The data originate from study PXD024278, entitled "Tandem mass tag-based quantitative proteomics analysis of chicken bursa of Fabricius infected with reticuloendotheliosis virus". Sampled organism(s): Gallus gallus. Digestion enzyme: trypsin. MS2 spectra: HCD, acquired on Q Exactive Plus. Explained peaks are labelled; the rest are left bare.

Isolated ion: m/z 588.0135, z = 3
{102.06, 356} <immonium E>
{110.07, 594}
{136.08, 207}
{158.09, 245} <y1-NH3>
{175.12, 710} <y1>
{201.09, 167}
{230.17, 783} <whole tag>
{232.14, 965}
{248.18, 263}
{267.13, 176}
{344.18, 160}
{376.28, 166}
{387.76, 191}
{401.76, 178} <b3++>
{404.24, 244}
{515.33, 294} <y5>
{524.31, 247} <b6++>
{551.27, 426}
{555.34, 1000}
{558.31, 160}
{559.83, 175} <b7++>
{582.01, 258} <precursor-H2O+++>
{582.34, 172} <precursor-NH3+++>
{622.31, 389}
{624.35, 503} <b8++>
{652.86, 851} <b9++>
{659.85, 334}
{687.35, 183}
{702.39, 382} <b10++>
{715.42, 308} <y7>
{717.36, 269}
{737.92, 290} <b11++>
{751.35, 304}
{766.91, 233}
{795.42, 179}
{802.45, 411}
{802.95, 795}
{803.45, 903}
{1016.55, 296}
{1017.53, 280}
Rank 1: [TMT6plex]-K[TMT6plex]SQGTSAEGVALR - confident, 99%
Modifications: a TMT 6/10/11-plex tag on the N-terminus and a TMT 6/10/11-plex tag on K1
Chemical formula: C69[13C]8H134N20[15N]2O24
Monoisotopic mass: 1761.0150 Da
Bonds covered: 8 of 12
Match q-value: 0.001
Observed mass: 1761.019 Da
Residues whose order the peaks leave open: K1-Q3, G4-S6